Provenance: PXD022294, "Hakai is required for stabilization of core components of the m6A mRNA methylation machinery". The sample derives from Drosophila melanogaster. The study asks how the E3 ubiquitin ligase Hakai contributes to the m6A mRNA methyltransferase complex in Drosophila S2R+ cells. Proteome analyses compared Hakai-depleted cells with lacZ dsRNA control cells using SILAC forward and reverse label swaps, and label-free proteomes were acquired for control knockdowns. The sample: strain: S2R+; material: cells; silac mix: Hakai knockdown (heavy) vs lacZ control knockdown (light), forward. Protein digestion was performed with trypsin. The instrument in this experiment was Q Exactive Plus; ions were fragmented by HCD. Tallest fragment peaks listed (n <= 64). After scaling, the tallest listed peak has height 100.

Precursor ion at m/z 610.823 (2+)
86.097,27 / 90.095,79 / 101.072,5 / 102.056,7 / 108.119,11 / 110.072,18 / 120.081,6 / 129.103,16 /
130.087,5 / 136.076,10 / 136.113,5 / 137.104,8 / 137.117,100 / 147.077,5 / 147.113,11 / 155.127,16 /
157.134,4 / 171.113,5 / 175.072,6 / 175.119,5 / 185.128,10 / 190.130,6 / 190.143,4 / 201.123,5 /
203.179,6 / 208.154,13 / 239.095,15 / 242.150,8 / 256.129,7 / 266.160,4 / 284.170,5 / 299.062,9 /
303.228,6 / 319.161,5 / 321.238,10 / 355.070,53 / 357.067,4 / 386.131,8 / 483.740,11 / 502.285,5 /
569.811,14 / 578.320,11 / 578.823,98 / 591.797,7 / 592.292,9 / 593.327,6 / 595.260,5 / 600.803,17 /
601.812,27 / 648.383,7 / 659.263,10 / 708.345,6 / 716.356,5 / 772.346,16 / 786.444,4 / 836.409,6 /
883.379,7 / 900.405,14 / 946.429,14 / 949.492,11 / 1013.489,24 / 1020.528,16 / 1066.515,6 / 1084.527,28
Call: K(+8)ALQLC(nem)M(ox)EK(+8)
How sure: 99%
Modified residues: a heavy SILAC label on K1, N-ethylmaleimide on C6, oxidation on M7 and a heavy SILAC label on K9 | Formula: C39[13C]12H89N9[15N]4O16S2 | Intensity explained: 52% | Protein: T-complex protein 1 subunit eta (CCT7, Q9VHL2)
Fragment assignments: immonium L/I = 86.10, immonium Q = 101.07, immonium E = 102.06, y1-H2O = 137.12, y1 = 155.13, b2-H2O = 190.14, b2 = 208.15, y2-H2O = 266.16, y2 = 284.17, b3-H2O = 303.23, b3 = 321.24, precursor-CH4SO^2+ = 578.82, y4-CH4SO = 595.26, precursor-H2O^2+ = 601.81, y4 = 659.26, y5-CH4SO = 708.35, y5 = 772.35, y6-CH4SO = 836.41, y6-NH3 = 883.38, y6 = 900.41, y7-CH4SO = 949.49, y7 = 1013.49, y8-CH4SO = 1020.53, b8 = 1066.52, y8 = 1084.53